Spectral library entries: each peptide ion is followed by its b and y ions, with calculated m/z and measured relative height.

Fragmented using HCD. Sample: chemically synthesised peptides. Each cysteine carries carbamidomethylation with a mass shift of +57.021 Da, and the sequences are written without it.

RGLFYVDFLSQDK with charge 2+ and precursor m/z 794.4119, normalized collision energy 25
147.113	36	y1
262.140	44	y2
327.214	4	b3
390.198	18	y3
426.224	2	b7 2+
474.282	7	b4
477.230	54	y4
499.758	7	b8 2+
556.300	7	b9 2+
590.314	14	y5
599.816	4	b10 2+
637.346	9	b5
721.359	6	b12 2+
736.414	22	b6
737.383	84	y6
851.441	100	b7
951.478	5	y8
998.509	29	b8
1111.594	54	b9
1114.542	4	y9
1198.625	24	b10
1261.610	2	y10
1326.684	26	b11
1431.715	5	y12
1441.711	39	b12

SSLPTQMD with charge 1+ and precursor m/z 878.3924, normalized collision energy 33
134.045	18	y1
175.071	3	b2
265.085	9	y2
288.155	5	b3
385.208	3	b4
393.144	20	y3
494.192	8	y4
591.244	100	y5
704.328	11	y6

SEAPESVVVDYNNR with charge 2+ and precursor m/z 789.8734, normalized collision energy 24
175.119	1	y1
217.082	15	b2
288.119	11	b3
289.162	1	y2
385.172	3	b4
403.205	4	y3
514.214	3	b5
566.268	10	y4
601.246	4	b6
646.318	100	y11 2+
681.295	25	y5
681.836	33	y12 2+
700.315	9	b7
780.363	31	y6
799.383	6	b8
879.432	46	y7
898.452	3	b9
978.500	10	y8
1065.532	15	y9
1194.575	5	y10
1291.628	17	y11
1362.665	3	y12

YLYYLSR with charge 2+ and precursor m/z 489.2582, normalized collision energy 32
175.119	4	y1
262.151	3	y2
277.155	15	b2
375.235	10	y3
440.218	3	b3
538.298	29	y4
701.362	100	y5
814.446	19	y6

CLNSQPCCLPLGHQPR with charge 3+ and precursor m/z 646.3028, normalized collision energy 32
175.119	3	y1
269.148	2	y4 2+
272.172	14	y2
274.122	18	b2
297.659	2	y5 2+
388.165	13	b3
400.230	8	y3
402.727	14	y7 2+
459.269	2	y8 2+
475.197	7	b4
537.289	7	y4
539.285	2	y9 2+
594.311	18	y5
603.255	10	b5
619.300	9	y10 2+
667.826	54	y11 2+
707.395	9	y6
775.372	2	y13 2+
804.448	100	y7
832.393	5	y14 2+
917.532	13	y8
1077.562	14	y9
1237.593	6	y10
1334.646	23	y11

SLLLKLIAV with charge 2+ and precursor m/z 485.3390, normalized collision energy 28
118.086	47	y1
189.123	53	y2
201.123	100	b2
302.207	2	y3
314.207	37	b3
385.281	8	y7 2+
415.292	3	y4
427.292	14	b4
543.386	35	y5
555.386	7	b5
656.471	60	y6
668.471	38	b6
769.555	85	y7
781.555	34	b7
852.592	30	b8

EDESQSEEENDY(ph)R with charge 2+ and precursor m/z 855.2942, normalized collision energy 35
245.077	41	b2
374.119	9	b3
418.149	96	y2
533.176	30	y3
647.219	33	y4
776.261	34	y5
905.304	34	y6
1034.346	15	y7
1121.378	100	y8

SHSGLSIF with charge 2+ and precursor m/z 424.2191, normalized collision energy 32
166.086	100	y1
225.098	49	b2
279.170	4	y2
312.130	15	b3
369.152	14	b4
482.236	23	b5
569.268	36	b6
682.352	5	b7

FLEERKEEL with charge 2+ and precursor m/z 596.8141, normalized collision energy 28
132.102	3	y1
261.160	27	b2
390.202	7	b3
466.738	33	y7 2+
523.280	40	y8 2+
531.267	50	b8 2+
674.383	10	y5
675.346	3	b5
803.441	30	b6
932.484	100	b7
1045.552	13	y8